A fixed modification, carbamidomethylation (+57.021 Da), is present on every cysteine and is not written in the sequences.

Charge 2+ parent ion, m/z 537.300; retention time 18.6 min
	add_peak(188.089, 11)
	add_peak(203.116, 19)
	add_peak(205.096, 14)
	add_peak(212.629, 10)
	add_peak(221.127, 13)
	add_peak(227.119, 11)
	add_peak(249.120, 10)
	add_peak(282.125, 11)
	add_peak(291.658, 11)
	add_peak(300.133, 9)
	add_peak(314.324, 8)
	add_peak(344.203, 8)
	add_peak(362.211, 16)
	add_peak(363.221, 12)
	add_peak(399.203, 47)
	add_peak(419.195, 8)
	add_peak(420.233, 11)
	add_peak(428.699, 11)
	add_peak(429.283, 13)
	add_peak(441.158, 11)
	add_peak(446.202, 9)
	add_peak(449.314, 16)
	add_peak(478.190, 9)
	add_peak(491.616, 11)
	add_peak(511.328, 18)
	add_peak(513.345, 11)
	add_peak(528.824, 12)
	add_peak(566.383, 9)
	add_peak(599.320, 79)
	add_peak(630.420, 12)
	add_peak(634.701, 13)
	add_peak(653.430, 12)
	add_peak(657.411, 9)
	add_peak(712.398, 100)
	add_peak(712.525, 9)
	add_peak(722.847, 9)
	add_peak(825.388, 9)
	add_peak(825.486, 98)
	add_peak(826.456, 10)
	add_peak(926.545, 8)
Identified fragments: y3 (300.13), y4 (399.20), y6 (599.32), y7 (712.40), y8 (825.49), b3 (362.21), y3-H2O (282.13), b3-H2O (344.20)
Proposed sequence: TFLLSLVGSH
Confidence: 99%
Calculated mass: 1072.5917 Da
Cleavages seen: 5 of 9
Source protein: Annexin (Os09g0394900, Q0J1Y0)
Residues: 306-315
Protein's organism: Oryza sativa
Residues the ladder does not order: T1-F2, S5-L6, G8-H10

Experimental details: The material is from Oryza sativa. Anti-Flag co-immunoprecipitation from ZH11/pAct::DNR1-Flag rice extract, 3xFlag peptide elution, SDS-PAGE, in-gel trypsin digestion; nanoLC (UltiMate 3000) Q-Exactive HF-X DDA, Mascot search. The sample: strain: Zhonghua 11; genotype: pAct::DNR1-Flag transgenic; treatment: anti-Flag co-immunoprecipitation of DNR1-Flag; extract: anti-Flag immunoprecipitate, gel band. Proteolytic enzyme: trypsin. Fragmentation was carried out by CID.